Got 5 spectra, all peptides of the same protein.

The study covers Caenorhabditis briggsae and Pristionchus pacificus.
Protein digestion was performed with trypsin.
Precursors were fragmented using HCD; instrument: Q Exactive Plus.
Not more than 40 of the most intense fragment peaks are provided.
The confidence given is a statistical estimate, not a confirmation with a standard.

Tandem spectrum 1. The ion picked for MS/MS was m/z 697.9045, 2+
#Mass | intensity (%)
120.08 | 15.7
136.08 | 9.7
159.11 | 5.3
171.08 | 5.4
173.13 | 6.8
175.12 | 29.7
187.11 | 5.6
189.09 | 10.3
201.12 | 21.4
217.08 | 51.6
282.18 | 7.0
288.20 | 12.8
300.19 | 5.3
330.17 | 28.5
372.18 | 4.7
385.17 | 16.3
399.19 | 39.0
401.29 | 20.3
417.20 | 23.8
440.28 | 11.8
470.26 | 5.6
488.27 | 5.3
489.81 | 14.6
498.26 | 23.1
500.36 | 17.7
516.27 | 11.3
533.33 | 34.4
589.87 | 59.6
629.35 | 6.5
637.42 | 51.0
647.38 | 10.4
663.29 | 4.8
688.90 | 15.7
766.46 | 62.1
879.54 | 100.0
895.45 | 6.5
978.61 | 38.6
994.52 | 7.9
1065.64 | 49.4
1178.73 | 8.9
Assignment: TDLSVLEHVLLR
Estimated confidence: firm, 99%
Explained peaks:
- y7, 879.54
- y6, 766.46
- y10++, 589.87
- b2, 217.08
- y5, 637.42
- y9, 1065.64
- b4-H2O, 399.19
- y8, 978.61
- y9++, 533.33
- y1, 175.12
- b3, 330.17
- b4, 417.20
- b5-H2O, 498.26
- int LS, 201.12
- y3, 401.29
- y4, 500.36
- prec-H2O++, 688.90
- y8++, 489.81
- y2, 288.20
- y7++, 440.28
- b5, 516.27
- y11++, 647.38
- a2, 189.09
- y10, 1178.73
- b9, 994.52
- int LSV-H2O, 282.18
- int LS-CO, 173.13
- b6, 629.35
- b8, 895.45
- int SV, 187.11
- int SV-CO, 159.11
- a5, 488.27
- int LSV, 300.19

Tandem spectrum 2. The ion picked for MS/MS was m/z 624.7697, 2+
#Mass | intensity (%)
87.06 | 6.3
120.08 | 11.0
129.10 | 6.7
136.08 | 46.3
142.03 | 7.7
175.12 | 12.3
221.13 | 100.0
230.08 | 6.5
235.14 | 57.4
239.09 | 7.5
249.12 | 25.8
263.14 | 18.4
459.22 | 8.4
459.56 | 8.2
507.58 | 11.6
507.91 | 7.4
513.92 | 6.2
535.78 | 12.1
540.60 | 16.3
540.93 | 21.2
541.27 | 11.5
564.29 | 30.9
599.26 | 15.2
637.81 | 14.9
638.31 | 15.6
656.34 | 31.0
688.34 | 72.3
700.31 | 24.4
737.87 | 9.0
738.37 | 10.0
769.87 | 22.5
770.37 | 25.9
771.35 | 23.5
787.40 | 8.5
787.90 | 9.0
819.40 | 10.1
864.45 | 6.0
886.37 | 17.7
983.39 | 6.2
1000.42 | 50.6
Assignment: TFNDATTYC(cam)R
Estimated confidence: firm, 99%
Explained peaks:
- a2, 221.13
- y8, 1000.42
- imm. Y, 136.08
- b2, 249.12
- y5, 700.31
- y6, 771.35
- y7, 886.37
- y4, 599.26
- y1, 175.12
- imm. F, 120.08
- int ND, 230.08
- imm. N, 87.06
- y8-NH3, 983.39

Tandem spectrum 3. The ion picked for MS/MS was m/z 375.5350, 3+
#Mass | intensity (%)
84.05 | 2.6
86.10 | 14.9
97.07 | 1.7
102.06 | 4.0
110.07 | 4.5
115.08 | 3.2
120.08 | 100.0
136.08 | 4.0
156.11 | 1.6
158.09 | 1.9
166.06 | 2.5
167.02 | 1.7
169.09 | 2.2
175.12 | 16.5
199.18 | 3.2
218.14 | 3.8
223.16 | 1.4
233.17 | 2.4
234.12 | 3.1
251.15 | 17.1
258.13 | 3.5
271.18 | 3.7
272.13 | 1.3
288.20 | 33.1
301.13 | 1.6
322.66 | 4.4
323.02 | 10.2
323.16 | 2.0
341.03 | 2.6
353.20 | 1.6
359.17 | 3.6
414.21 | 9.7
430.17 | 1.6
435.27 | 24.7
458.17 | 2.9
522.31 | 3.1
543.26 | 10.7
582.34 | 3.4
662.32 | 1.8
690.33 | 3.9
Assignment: LHYEFFLR
Estimated confidence: firm, 99%
Explained peaks:
- imm. F, 120.08
- y2, 288.20
- y3, 435.27
- b2, 251.15
- y1, 175.12
- imm. L/I, 86.10
- b4, 543.26
- b3, 414.21
- imm. H, 110.07
- imm. Y, 136.08
- imm. E, 102.06
- b5, 690.33
- y3++, 218.14
- y2-NH3, 271.18
- y4, 582.34
- imm. E-H2O, 84.05
- y1-NH3, 158.09
- int HYE, 430.17
- int HY, 301.13
- a2, 223.16
- b4++, 272.13

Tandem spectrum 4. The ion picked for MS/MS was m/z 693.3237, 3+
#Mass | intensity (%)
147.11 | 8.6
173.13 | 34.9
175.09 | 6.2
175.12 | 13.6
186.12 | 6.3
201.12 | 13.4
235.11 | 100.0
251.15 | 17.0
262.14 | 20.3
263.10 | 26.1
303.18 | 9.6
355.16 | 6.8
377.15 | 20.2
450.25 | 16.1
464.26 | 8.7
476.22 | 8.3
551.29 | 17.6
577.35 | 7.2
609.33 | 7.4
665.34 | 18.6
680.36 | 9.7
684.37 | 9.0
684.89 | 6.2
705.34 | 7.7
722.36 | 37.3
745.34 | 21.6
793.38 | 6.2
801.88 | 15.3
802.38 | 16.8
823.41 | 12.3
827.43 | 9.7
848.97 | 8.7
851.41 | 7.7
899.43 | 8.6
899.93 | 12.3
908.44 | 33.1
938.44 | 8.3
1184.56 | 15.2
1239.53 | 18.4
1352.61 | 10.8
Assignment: DFNVIHIGEDDTGNTFQR
Estimated confidence: firm, 99%
Explained peaks:
- a2, 235.11
- y6, 722.36
- y16++, 908.44
- b2, 263.10
- y13++, 745.34
- b3, 377.15
- y5, 665.34
- y11, 1239.53
- y4, 551.29
- int IH, 251.15
- y14++ iso1, 802.38
- y3, 450.25
- y14++, 801.88
- y1, 175.12
- y7, 823.41
- y16-NH3++, 899.93
- y12, 1352.61
- y2, 303.18
- int NVIH, 464.26
- y16-H2O++, 899.43
- b4, 476.22
- y8, 938.44
- y15++, 851.41
- y6-NH3, 705.34

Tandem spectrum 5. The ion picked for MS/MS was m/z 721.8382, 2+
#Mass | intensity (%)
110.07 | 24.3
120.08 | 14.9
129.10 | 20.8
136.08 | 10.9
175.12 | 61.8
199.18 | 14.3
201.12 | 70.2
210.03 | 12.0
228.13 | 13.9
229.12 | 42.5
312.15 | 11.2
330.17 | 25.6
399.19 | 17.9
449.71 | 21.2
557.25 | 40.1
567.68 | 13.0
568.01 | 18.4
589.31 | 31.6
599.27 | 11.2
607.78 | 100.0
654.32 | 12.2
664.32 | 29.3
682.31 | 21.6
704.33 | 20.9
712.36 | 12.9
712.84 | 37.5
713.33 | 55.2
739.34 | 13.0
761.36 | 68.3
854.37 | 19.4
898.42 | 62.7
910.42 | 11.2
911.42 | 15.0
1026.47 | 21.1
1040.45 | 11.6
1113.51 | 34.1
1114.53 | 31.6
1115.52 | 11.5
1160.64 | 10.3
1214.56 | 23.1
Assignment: DITSQHGDWIDR
Estimated confidence: firm, 99%
Explained peaks:
- y10++, 607.78
- a2, 201.12
- y6, 761.36
- y7, 898.42
- y1, 175.12
- prec-NH3++, 713.33
- b2, 229.12
- y9++, 557.25
- prec-H2O++, 712.84
- y9, 1113.51
- y4, 589.31
- y11++, 664.32
- b3, 330.17
- imm. H, 110.07
- y10, 1214.56
- b6, 682.31
- y7++, 449.71
- y8, 1026.47
- y5, 704.33
- b8, 854.37
- b4-H2O, 399.19
- b7, 739.34
- a6, 654.32
- b9, 1040.45
- b3-H2O, 312.15
- y10-NH3++, 599.27

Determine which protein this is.
C-type lectin (WBGene00305223, A0A8R1Z6E8, Pristionchus pacificus).